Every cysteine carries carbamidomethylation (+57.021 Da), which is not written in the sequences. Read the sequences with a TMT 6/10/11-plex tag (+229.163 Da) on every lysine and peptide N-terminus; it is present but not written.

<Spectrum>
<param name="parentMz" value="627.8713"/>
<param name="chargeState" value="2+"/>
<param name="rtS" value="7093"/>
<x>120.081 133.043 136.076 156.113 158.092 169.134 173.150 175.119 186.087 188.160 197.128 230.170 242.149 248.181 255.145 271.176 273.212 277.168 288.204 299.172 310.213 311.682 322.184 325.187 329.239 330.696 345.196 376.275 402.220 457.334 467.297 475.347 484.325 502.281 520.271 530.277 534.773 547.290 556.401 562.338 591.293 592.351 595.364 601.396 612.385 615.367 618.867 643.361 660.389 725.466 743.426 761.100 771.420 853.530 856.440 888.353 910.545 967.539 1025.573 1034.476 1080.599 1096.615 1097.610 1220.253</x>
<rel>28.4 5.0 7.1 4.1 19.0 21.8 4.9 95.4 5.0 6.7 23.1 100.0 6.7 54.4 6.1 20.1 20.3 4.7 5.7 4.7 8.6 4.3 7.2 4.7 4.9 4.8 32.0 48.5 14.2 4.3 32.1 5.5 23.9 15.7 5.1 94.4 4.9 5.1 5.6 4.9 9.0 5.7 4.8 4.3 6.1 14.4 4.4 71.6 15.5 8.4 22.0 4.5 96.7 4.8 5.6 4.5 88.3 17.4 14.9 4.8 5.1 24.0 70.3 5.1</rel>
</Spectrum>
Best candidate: DGQLQPVLR 99%
Formula: C52[13C]4H96N15[15N]O16
Theoretical neutral mass: 1253.7295 Da
Precursor error: -1.1 ppm
Intensity explained: 67%
Bonds covered: 7 of 8
Source protein: tRNA (34-2'-O)-methyltransferase regulator WDR6 (WDR6, Q9NNW5)
Protein positions: 598-606
Ions assigned: y1-NH3 at 158.092 | internal PV-CO at 169.134 | y1 at 175.119 | internal GQ at 186.087 | internal PV at 197.128 | cleaved tag at 230.170 | internal QL at 242.149 | y2-NH3 at 271.176 | y2 at 288.204 | internal GQL at 299.172 | internal PVL at 310.213 | internal QPV at 325.187 | b1 at 345.196 | b2 at 402.220 | y4-NH3 at 467.297 | y4 at 484.325 | a3 at 502.281 | b3 at 530.277 | y5-NH3 at 595.364 | y5 at 612.385 | a4 at 615.367 | p-H2O²⁺ at 618.867 | b4 at 643.361 | y6 at 725.466 | a5 at 743.426 | b5 at 771.420 | y7 at 853.530 | y8 at 910.545 | b7 at 967.539

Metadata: The material is from Homo sapiens. Sample details: material: lung tissue; clinical group: never-smoker lung adenocarcinoma without EGFR or ALK alteration; extract: tryptic peptides, high-pH reversed-phase fraction, global proteome; fraction: 8. Digest: trypsin. Instrument used: Q Exactive. Fragmentation used: HCD.